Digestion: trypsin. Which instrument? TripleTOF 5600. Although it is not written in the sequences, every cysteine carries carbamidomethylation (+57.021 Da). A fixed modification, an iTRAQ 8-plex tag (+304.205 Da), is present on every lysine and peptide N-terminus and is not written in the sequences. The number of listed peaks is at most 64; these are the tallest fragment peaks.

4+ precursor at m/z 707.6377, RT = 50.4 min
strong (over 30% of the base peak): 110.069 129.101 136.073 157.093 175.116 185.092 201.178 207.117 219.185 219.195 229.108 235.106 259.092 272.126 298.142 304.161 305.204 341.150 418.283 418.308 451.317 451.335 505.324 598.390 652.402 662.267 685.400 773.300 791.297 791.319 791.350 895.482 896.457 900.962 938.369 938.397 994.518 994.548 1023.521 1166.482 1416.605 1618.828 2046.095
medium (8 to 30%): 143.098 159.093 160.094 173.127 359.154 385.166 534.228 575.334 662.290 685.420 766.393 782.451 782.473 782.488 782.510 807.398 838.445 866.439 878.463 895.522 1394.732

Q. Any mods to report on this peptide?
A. No modifications to list.

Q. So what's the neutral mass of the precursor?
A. First m/z − 1.00728, then × 4: 2826.522 Da.

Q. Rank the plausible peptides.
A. {"LSFADGVWVDHSLSLNPSFK": "high, 99%"}

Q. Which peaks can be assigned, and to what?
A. immonium H at 110.069, immonium W at 159.093, internal-DGV at 272.126, y1 at 451.317, b2 at 505.324, y2 at 598.390, b3 at 652.402, y3 at 685.420, b11^2+ at 766.393, y4 at 782.473, b5 at 838.445, b13^2+ at 866.439, b6 at 895.482, b14-H2O^2+ at 900.962, b7 at 994.548, b16^2+ at 1023.521, b10 at 1394.732, b12 at 1618.828, b16 at 2046.095

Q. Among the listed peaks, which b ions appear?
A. b2, b3, b5, b6, b7, b10, b11, b12, b13 and b16.

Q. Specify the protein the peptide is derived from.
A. Serpin domain-containing protein (Ahy_A08g037862, A0A445BS04), residues 92 to 111 (not unique: other genes encoding it, 1).

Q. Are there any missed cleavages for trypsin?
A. Count: 0.